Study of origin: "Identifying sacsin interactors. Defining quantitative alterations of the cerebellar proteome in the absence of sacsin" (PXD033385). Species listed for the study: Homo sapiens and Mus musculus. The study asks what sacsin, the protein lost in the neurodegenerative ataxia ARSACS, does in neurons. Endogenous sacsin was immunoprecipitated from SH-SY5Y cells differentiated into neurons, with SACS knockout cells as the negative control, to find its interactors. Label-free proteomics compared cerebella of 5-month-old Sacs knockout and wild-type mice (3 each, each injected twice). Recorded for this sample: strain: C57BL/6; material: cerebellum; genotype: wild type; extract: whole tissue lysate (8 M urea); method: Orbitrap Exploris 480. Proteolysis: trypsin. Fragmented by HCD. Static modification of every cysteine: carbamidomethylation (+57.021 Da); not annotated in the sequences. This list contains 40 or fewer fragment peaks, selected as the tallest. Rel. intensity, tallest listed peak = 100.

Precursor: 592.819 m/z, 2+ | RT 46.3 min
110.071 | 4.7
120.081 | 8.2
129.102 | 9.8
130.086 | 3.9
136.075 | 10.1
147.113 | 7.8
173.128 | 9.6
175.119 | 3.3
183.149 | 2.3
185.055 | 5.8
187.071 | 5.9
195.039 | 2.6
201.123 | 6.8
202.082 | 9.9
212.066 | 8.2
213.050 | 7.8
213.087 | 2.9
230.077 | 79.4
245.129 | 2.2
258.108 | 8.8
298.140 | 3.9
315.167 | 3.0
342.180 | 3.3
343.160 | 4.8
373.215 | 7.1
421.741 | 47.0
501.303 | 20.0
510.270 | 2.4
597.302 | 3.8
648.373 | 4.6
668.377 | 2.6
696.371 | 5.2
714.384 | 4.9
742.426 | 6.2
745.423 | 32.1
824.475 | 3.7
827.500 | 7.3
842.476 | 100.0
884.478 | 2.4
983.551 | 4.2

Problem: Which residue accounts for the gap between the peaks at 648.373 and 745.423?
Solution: A gap of 97.050 fits proline (P), residue mass 97.053.

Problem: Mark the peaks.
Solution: 147.113: y1, 501.303: y5, 648.373: y6, 745.423: y7, 373.215: y7^2, 842.476: y8, 421.741: y8^2, 230.077: b2, 343.160: b3, 129.102: y1-H2O, 130.086: y1-NH3, 212.066: b2-H2O, 213.050: b2-NH3, 202.082: a2, 315.167: a3, 245.129: int(PF), 342.180: int(PPF), 510.270: int(PPFPA), 597.302: int(PPFPAS), 120.081: immonium F

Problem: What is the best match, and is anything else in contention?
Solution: DNLPPFPASVK
How sure: 0.99

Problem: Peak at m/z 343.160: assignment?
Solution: m/z 343.160 represents b3, namely the first 3 residues (DNL), charge 1+.